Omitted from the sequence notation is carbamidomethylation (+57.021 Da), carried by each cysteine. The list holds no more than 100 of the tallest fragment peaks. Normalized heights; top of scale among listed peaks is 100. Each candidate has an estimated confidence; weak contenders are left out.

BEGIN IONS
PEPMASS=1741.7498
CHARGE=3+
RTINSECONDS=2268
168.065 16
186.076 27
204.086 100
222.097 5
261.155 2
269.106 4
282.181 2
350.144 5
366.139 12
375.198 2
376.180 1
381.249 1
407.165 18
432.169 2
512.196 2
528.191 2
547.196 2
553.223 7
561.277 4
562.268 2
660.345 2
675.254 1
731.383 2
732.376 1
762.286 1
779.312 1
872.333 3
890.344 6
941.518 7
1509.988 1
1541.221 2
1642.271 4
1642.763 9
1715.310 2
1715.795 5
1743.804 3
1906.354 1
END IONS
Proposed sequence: MHYDQSQPPYYNVTAMNVPIAVWNGGK plus an N-glycan near 2143 Da; its composition is open
Assignment confidence: probable, 90%
Neutral mass: 5222.228 Da
Ion assignments: y3 at 261.155; y4 at 375.198; y5 at 561.277; y6 at 660.345; y7 at 731.383; y9 at 941.518; b2 at 269.106; b3 at 432.169; b4 at 547.196; b5 at 675.254; b6 at 762.286; b7 at 890.344; b7-H2O at 872.333; HexNAc-2H2O oxonium at 168.065; HexNAc-H2O oxonium at 186.076; HexNAc oxonium at 204.086; HexHexNAc oxonium at 366.139; HexHexNAcFuc oxonium at 512.196; Hex2HexNAc oxonium at 528.191; Y1^2 at 1642.271; Y2^2 at 1743.804; int(PIA) at 282.181; int(VPIA) at 381.249; Y1^2 M+1 at 1642.763

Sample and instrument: Peptides were generated by digestion with trypsin. Fragmented by HCD.